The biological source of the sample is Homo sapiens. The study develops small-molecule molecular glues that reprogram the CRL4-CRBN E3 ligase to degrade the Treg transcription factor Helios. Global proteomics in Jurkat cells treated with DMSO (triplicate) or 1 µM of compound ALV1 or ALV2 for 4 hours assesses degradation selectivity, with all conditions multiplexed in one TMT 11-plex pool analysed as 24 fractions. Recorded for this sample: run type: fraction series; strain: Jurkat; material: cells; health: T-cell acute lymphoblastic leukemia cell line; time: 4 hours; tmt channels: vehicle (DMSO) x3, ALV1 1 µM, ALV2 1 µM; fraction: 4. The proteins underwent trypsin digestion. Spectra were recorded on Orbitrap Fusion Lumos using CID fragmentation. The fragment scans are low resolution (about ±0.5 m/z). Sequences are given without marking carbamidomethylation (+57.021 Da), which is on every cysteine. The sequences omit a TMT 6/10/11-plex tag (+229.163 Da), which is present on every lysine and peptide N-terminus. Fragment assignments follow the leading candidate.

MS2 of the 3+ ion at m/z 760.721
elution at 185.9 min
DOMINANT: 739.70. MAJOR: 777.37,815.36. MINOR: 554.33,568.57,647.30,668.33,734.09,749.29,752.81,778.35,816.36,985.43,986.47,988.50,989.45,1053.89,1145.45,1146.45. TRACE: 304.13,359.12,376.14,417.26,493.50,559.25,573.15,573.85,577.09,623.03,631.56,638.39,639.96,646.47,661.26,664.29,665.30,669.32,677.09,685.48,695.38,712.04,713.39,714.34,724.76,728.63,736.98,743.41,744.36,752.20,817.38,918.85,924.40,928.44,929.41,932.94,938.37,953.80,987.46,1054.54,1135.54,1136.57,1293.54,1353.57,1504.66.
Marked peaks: 304.13 = y2 +ER, 417.26 = y3 +L, 554.33 = y4 +H, 668.33 = y5 +N, 815.36 = y6 +F, 928.44 = y7 +I, 985.43 = y8 +G, 493.50 = y8^2, 1145.45 = y9 +C, 573.15 = y9^2, 752.81 = y12^2 +PNF, 664.29 = b4, 777.37 = b5 +L, 988.50 = b7 +PN, 1135.54 = b8 +F, 677.09 = b10^2 +CG, 932.94 = b14^2, 989.45 = b15^2 +L, 1053.89 = b16^2 +E, 743.41 = y12-18^2, 568.57 = b8^2 or y14^3, 647.30 = y10^2 or b4-17, 669.32 = y5+i, 778.35 = b5+i, 816.36 = y6+i
Call: LM(+15.99)SSLPNFCGIFNHLER
Assignment confidence: near certain
Elemental formula: C98[13C]4H159N26[15N]O28S2
Intensity explained: 50%
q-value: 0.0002
Protein: KH domain-containing RNA-binding protein QKI (QKI, Q96PU8)
Species: Homo sapiens
Observed mass: 2279.141 Da
Residues whose order the peaks leave open: L1-S4, P6-N7